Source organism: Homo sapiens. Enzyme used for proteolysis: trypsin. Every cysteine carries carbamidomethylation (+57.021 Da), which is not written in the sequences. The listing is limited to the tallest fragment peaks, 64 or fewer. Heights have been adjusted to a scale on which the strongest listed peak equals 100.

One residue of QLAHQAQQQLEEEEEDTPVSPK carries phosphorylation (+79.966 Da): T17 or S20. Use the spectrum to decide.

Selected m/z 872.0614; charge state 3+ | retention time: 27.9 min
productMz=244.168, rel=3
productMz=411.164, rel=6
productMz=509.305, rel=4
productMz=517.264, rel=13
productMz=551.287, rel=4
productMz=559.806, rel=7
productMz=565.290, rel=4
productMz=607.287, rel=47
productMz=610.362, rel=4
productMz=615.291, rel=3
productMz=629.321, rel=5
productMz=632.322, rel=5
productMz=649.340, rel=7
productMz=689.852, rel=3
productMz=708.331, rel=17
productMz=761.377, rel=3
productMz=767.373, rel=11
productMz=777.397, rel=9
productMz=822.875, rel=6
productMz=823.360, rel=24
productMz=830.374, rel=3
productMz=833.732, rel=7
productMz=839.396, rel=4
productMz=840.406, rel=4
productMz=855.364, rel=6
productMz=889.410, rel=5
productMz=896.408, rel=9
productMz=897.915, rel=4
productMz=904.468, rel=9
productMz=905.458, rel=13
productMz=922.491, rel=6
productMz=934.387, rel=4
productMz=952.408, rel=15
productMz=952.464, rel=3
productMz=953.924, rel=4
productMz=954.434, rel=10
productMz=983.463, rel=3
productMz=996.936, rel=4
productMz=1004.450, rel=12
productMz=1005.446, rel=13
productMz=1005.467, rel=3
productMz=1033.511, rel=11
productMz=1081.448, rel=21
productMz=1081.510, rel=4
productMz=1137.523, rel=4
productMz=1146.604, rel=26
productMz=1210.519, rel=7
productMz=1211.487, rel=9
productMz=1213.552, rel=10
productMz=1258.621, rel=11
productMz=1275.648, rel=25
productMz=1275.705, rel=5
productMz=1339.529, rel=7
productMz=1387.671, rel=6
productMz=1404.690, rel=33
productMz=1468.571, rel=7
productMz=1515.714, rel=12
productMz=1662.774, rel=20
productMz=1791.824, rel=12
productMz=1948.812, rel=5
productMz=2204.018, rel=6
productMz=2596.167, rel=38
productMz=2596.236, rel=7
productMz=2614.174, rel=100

The ions y3 at 411.164, y5 at 607.287 and b17++ at 1004.450 fit S20 and not T17. The modified residue is S20: QLAHQAQQQLEEEEEDTPVS[+79.9663]PK.

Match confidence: firm
Peak assignments: {"244.17": "y2", "411.16": "y3", "509.31": "y5-H3PO4", "517.26": "b9++", "565.29": "b10-NH3++", "607.29": "y5", "610.36": "y6-H3PO4", "629.32": "b11-H2O++", "632.32": "b6-NH3", "649.34": "b6", "708.33": "y6", "767.37": "b13++", "777.40": "b7", "822.88": "b14-H2O++", "823.36": "y7", "839.40": "prec-H3PO4+++", "855.36": "y14++", "896.41": "b15++", "905.46": "b8", "934.39": "y8-H2O", "952.41": "y8", "953.92": "b16++", "983.46": "y9-H3PO4", "1004.45": "b17++", "1033.51": "b9", "1081.45": "y9", "1146.60": "b10", "1258.62": "b11-NH3", "1275.65": "b11", "1339.53": "y11", "1387.67": "b12-NH3", "1404.69": "b12", "1468.57": "y12", "1515.71": "b13-H2O", "1662.77": "b14", "1791.82": "b15", "1948.81": "y16-NH3", "2204.02": "b19", "2614.17": "prec"}